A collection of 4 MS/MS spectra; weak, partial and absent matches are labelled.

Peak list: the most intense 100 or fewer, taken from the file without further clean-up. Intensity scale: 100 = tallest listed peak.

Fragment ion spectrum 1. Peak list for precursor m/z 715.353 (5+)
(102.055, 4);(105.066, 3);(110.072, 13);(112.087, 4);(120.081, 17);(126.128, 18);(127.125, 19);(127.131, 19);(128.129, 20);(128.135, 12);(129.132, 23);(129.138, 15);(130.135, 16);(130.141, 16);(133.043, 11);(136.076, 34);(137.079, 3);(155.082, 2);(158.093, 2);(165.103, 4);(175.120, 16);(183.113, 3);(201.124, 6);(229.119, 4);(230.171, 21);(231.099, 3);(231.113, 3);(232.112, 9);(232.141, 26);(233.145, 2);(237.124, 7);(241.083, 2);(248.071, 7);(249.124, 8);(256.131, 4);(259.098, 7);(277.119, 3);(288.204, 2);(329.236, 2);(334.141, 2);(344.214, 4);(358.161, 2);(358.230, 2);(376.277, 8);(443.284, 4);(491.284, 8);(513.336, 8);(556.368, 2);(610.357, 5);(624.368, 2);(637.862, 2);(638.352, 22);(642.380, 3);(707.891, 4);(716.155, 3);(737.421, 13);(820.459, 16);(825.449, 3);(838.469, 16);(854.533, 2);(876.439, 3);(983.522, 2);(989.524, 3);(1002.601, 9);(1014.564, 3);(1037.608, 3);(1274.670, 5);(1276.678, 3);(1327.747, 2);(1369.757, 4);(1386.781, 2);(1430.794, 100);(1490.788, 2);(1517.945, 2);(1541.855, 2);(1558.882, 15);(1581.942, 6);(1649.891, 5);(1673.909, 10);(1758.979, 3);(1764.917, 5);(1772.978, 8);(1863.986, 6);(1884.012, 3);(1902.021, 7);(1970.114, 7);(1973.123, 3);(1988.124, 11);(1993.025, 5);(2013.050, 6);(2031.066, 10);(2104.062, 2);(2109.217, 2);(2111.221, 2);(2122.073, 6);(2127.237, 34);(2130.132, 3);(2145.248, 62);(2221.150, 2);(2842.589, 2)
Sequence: no reliable match

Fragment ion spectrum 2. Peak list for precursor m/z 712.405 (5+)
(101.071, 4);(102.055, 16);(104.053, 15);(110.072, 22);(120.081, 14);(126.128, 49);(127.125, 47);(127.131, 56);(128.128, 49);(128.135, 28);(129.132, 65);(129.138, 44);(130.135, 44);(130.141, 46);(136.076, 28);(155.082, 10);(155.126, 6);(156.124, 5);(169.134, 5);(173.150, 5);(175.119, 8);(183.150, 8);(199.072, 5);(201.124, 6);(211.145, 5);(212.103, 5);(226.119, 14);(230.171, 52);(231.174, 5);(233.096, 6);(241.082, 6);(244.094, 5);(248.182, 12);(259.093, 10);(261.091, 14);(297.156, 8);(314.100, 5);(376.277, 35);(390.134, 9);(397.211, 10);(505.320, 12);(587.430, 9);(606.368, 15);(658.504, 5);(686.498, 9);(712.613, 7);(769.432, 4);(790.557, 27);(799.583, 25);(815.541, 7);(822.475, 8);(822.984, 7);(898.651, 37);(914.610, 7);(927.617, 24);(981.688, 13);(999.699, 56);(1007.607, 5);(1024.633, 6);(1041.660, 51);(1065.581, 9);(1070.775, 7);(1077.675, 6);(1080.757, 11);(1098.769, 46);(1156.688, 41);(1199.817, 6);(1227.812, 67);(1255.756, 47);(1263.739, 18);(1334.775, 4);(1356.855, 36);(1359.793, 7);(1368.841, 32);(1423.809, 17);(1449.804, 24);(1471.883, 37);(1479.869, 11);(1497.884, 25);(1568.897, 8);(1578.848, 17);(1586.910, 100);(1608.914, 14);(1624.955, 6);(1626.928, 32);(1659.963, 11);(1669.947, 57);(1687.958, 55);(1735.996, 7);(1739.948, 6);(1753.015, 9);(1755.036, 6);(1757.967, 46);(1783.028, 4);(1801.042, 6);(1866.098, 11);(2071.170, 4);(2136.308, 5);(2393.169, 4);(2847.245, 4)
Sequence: (+229.16)-K(+229.16)VLVTVEEDDTIMEELVDNHGK(+229.16)K(+229.16)
Confidence in the match: very high
What each peak is: b10 (1586.910), b7 (1227.812), reporter (129.132), b11-18 (1669.947), reporter (127.131), b5 (999.699), b11 (1687.958), whole tag (230.171), y5 (1041.660), reporter (128.128), reporter (126.128), y7 (1255.756), reporter (127.125), reporter (130.141), b6 (1098.769), y11 (1757.967), reporter (130.135), reporter (129.138), y6 (1156.688), b4 (898.651), b9 (1471.883), b8 (1356.855), y1 (376.277), y8 (1368.841), y10 (1626.928), reporter (128.135), y3 (790.557), y9 (1497.884), b3 (799.583), y4 (927.617), immonium H (110.072), immonium E (102.055), immonium M (104.053), y10-18 (1608.914), internal-ME (261.091), b5-18 (981.688), y9-18 (1479.869), a11 (1659.963), b6-18 (1080.757), internal-EE (259.093), internal-MEE (390.134), b1 (587.430), b2 (686.498), b10-18 (1568.897), a6 (1070.775), a7 (1199.817), internal-ME-28 (233.096), internal-EE-18 (241.082), internal-VT (201.124), y5-17 (1024.633), b12 (1801.042), y11-18 (1739.948), whole tag 13C (231.174), a2 (658.504), b12-18 (1783.028)

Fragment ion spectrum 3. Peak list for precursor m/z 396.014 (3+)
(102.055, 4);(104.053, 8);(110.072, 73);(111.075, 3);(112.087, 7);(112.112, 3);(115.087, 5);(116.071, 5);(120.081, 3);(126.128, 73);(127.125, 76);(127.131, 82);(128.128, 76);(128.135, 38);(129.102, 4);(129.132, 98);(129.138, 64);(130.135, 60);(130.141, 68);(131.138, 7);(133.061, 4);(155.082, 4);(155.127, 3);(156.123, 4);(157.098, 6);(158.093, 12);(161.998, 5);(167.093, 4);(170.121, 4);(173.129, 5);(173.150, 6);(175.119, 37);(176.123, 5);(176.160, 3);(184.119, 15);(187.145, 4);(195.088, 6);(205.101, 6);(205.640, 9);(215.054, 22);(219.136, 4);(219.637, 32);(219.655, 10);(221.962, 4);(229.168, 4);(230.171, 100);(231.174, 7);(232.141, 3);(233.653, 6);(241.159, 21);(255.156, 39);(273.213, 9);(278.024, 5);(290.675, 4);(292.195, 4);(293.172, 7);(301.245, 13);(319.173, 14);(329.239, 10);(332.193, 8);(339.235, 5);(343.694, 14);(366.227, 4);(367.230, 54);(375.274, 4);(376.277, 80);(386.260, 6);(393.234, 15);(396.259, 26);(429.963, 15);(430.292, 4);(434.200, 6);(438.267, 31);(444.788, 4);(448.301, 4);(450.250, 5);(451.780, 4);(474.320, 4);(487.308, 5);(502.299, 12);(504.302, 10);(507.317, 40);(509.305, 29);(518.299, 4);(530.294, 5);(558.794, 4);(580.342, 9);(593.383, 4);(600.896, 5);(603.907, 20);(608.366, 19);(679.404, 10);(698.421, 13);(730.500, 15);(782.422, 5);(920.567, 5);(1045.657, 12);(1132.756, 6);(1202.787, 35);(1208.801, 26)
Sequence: no peptide assigned

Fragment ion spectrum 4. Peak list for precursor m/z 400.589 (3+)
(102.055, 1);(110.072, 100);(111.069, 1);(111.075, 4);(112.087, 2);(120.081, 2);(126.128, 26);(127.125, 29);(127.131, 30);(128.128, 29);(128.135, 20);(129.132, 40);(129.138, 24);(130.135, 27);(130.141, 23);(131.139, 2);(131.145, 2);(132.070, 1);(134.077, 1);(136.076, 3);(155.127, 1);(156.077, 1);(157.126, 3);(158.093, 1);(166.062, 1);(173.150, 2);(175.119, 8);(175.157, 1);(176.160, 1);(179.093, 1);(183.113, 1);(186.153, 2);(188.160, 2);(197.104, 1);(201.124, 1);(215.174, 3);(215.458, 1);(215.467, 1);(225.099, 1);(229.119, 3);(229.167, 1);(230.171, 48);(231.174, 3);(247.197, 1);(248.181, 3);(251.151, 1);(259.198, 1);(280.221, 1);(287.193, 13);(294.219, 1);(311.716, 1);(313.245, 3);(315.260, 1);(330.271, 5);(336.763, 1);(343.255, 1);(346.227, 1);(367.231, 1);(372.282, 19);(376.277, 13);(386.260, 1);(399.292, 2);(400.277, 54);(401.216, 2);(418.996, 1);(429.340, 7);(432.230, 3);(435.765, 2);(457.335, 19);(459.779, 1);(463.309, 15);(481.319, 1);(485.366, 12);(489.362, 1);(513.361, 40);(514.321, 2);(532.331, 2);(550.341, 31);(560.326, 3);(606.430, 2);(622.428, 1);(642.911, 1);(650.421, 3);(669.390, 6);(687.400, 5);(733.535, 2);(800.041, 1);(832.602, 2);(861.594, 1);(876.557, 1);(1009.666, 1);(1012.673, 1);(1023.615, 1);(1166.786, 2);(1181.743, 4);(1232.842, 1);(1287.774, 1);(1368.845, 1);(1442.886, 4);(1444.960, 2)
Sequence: (+229.16)-GLLHSSK(+229.16)
Confidence in the match: moderate
What each peak is: immonium H (110.072), whole tag (230.171), reporter (129.132), b3 (513.361), y3 (550.341), reporter (127.131), reporter (128.128), reporter (127.125), reporter (130.135), reporter (126.128), reporter (129.138), reporter (130.141), reporter (128.135), a2 (372.282), y2 (463.309), b1 (287.193), y1 (376.277), a3 (485.366), y4-18 (669.390), y4 (687.400), immonium H 13C (111.075), whole tag 13C (231.174), b4 (650.421), y3-18 (532.331), reporter (131.139), reporter (131.145), internal-HS (225.099), a1 (259.198), internal-LH (251.151), a4 (622.428), internal-HS-28 (197.104)

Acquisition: The sample material stems from Homo sapiens. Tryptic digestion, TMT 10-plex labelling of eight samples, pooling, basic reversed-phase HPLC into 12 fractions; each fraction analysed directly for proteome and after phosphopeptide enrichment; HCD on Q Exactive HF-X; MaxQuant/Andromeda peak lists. The proteins were cleaved with trypsin. Instrument = Q Exactive HF-X. Multiply charged fragments may be listed at their singly charged m/z, since the data were charge-deconvoluted.